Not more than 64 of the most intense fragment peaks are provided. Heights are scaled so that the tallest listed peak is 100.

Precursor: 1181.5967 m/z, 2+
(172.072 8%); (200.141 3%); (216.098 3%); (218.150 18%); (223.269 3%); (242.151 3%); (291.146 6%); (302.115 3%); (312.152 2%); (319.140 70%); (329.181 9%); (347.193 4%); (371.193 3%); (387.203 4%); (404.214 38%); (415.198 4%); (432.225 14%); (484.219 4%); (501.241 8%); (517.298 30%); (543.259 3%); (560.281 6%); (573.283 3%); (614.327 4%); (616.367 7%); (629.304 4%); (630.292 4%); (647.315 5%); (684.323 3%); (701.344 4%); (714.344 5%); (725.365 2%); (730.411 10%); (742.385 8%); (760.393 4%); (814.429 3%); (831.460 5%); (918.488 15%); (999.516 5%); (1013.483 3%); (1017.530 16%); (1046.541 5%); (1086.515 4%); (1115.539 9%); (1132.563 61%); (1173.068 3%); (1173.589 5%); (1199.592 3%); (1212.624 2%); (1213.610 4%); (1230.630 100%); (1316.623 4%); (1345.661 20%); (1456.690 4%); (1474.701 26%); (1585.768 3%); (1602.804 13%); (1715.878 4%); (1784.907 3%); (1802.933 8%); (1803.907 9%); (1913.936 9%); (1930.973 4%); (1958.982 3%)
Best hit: no peptide assigned

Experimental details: Organism: Saccharomyces cerevisiae. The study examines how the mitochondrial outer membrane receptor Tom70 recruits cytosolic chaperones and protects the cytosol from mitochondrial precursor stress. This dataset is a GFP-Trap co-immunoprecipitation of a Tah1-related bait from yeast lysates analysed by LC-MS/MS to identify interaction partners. Experimental condition: material: cell lysate; extract: GFP-Trap immunoprecipitate. Proteolytic enzyme: trypsin. Instrument used: Q Exactive HF. Fragment peaks have been charge-reduced to 1+ wherever their charge could be determined.